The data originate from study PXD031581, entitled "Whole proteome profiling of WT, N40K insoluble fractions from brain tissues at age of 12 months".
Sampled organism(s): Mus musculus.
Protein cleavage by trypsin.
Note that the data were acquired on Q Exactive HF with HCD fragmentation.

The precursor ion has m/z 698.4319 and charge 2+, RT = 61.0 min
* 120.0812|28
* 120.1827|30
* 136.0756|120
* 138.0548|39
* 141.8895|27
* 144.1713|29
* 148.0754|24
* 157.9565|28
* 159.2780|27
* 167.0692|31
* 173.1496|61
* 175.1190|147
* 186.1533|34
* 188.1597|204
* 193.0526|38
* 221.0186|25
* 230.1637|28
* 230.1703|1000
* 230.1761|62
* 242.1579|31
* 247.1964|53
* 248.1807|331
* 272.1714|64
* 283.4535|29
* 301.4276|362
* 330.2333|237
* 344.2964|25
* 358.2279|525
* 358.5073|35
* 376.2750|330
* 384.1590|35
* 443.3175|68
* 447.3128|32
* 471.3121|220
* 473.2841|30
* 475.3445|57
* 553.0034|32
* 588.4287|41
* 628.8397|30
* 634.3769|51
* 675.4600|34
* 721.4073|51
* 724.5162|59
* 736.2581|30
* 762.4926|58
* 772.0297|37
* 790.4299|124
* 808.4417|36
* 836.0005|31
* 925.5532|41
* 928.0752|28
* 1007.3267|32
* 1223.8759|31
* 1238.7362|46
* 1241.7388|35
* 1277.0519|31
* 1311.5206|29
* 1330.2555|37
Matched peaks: tag ion = 230.1703; b1 = 358.2279; y1 = 376.2750; a1 = 330.2333; b2 = 471.3121; b5-H2O = 790.4299; Y immonium = 136.0756; a2 = 443.3175; y5 = 762.4926; y2 = 475.3445; b4 = 721.4073; b3 = 634.3769; y6 = 925.5532; y3 = 588.4287; b5 = 808.4417; y4 = 675.4600
Proposed peptide: (tmt)-QLYSSLVK(tmt)
Probability: 99%
Modified residues: a TMT 6/10/11-plex tag on the N-terminus and a TMT 6/10/11-plex tag on K8
Precursor error: -3.3 ppm
Share of listed intensity explained: 56%
Bond coverage: 7 of 7
Taxon: Mus musculus
Neutral mass: 1394.849 Da
Order not shown by the fragments: none